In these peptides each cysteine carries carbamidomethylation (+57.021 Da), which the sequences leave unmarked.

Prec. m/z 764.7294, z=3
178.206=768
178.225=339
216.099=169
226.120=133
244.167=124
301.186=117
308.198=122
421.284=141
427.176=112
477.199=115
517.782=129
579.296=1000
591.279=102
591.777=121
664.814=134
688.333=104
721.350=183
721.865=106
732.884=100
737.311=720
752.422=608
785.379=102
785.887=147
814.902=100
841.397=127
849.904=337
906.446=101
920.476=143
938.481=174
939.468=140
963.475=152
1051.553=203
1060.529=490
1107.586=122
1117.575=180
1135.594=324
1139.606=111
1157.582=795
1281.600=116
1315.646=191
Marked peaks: [(737.311, "y6"), (963.475, "y8"), (1060.529, "y9"), (1157.582, "y10"), (579.296, "y10++"), (1315.646, "y12"), (752.422, "b7"), (517.782, "b10++"), (1135.594, "b11"), (1117.575, "b11-H2O"), (226.120, "internal PQ"), (308.198, "internal PPL"), (421.284, "internal PPLL")]
Rank 1: HLHGPPLPQGTPPLLPMSCSR
ID confidence: fairly high, 90%
Close rivals: none close
Modified residues: only the fixed ones; Molecular formula: C101H162N30O27S2; Theoretical neutral mass: 2291.1667 Da; Error: -0.1 ppm; Backbone bonds with an ion: 7 of 20; Termini: one end was not made by the enzyme

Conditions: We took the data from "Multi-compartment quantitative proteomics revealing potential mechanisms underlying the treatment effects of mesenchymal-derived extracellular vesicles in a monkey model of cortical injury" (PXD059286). Sample: Macaca mulatta. Experimental condition: material: depleted plasma; health: cortical injury of primary motor cortex; time: 14 days after injury (before second infusion). The peptides result from digestion with trypsin. The fragmentation method was HCD, and the measurements were made on Orbitrap Fusion Lumos.